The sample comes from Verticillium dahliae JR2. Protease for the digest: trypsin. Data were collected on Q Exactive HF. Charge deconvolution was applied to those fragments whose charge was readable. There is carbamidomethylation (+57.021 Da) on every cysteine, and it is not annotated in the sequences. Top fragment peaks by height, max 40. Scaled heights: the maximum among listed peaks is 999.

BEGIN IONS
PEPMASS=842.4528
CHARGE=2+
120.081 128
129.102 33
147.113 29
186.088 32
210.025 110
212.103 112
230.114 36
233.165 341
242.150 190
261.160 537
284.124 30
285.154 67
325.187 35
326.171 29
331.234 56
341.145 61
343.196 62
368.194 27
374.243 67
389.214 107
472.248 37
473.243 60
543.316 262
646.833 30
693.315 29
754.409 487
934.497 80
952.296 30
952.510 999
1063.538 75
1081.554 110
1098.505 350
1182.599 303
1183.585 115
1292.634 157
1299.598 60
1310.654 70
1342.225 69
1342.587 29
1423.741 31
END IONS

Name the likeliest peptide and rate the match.
  IFIQTEPTPNPDALK	99%

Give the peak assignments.
147.113: y1; 331.234: y3; 543.316: y5; 754.409: y7; 952.510: y9; 1081.554: y10; 1182.599: y11; 1310.654: y12; 1423.741: y13; 261.160: b2; 374.243: b3; 129.102: y1-H2O; 934.497: y9-H2O; 1063.538: y10-H2O; 646.833: y12-H2O²⁺; 233.165: a2; 212.103: int PN; 230.114: int QT; 242.150: int IQ; 284.124: int PDA; 325.187: int IQT-H2O; 343.196: int IQT; 120.081: imm. F

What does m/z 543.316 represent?
For m/z 543.316, the assignment is y5: the last 5 residues (PDALK), charge 1+.

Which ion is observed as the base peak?
The ion at m/z 952.510 is y9, corresponding to the last 9 residues (PTPNPDALK), charge 1+.

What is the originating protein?
Uncharacterized protein (BJF96_g890, A0A2J8CY53), residues 66 to 80; the same sequence is also encoded elsewhere (other genes: 1).